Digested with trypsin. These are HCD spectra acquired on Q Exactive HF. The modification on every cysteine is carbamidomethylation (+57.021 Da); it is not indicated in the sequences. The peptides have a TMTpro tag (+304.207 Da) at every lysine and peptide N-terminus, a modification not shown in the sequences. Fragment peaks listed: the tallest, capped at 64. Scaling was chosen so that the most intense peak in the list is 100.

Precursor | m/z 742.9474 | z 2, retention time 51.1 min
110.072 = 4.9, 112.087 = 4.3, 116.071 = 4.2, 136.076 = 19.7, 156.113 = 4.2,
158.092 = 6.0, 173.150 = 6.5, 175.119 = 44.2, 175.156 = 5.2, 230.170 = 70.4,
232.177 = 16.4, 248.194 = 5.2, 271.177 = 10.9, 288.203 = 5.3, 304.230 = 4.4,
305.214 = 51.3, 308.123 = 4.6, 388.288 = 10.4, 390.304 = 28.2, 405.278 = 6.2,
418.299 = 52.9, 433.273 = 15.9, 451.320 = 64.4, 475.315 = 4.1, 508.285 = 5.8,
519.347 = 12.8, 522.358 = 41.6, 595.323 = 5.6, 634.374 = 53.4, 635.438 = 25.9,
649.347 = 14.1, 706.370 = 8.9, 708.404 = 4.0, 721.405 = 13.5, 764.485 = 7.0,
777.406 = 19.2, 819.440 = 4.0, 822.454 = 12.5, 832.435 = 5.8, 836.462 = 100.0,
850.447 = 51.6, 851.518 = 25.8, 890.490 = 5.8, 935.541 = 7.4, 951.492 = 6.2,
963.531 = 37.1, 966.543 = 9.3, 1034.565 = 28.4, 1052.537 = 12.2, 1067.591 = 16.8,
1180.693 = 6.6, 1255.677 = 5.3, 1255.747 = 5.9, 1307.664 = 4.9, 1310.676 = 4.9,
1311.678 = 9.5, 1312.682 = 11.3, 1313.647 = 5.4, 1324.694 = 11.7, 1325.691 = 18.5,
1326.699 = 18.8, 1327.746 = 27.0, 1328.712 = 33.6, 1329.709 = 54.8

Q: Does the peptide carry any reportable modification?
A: No modifications to list.

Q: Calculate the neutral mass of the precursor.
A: 1483.880 Da, found by subtracting 1.00728 from the m/z and multiplying the difference by 2.

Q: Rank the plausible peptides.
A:
1. LTDSELAK [firm]

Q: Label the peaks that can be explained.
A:
mz,ion
305.21,intact tag
390.30,a(1)
418.30,b(1)
451.32,y(1)
519.35,b(2)
522.36,y(2)
634.37,b(3)
635.44,y(3)
721.41,b(4)
764.49,y(4)
822.45,a(5)
832.44,b(5)-H2O
850.45,b(5)
851.52,y(5)
935.54,a(6)
963.53,b(6)
966.54,y(6)
1034.57,b(7)
1067.59,y(7)

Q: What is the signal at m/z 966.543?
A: It is y(6) at m/z 966.543: the last 6 residues (DSELAK), charge 1+.

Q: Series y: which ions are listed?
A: y1, y2, y3, y4, y5, y6 and y7.